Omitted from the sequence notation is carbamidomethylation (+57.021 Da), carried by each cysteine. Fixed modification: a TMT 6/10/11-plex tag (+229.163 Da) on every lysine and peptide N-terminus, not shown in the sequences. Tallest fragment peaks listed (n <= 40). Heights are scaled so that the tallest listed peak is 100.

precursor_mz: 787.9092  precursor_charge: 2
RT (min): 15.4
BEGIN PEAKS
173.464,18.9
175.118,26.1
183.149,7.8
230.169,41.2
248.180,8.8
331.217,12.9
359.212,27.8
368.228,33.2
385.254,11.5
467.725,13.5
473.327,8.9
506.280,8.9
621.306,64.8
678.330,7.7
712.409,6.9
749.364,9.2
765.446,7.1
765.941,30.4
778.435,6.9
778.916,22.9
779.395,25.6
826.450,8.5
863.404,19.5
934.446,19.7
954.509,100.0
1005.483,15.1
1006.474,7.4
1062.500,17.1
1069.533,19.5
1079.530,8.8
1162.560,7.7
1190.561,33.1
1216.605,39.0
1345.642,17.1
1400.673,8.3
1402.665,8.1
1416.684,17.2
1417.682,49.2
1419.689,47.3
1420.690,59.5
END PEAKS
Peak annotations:
- y1, 175.118
- whole tag, 230.169
- a1, 331.217
- b1, 359.212
- y3-NH3, 368.228
- y3, 385.254
- b2, 506.280
- b3, 621.306
- b4, 678.330
- y7, 712.409
- b5, 749.364
- precursor-NH3^2, 779.395
- y8, 826.450
- b6, 863.404
- b7, 934.446
- y10, 954.509
- b8, 1005.483
- b9, 1062.500
- y11, 1069.533
- a10, 1162.560
- b10, 1190.561
- y12, 1216.605
Sequence: EFDGANAAGQPIR, 0.99
PTMs: only the fixed ones | Formula: C65[13C]4H108N19[15N]O22 | Explained intensity: 61% | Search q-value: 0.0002 | Residues the ladder does not order: P11-I12

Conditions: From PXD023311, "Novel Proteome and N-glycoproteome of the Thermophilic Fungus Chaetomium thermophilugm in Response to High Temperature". This one is from Thermochaetoides thermophila. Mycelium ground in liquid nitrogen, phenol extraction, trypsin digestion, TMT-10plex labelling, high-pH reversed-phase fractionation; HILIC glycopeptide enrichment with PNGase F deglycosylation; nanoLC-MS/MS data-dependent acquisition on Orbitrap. Conditions of this sample: strain: CGMCC 3.17990; material: mycelium; medium: CCM medium; time: 3 days growth; temperature: 30, 50 and 55 °C mixed in one TMT set; fraction: 9. Cleaved with trypsin. Instrument and fragmentation method: Q Exactive Plus, HCD.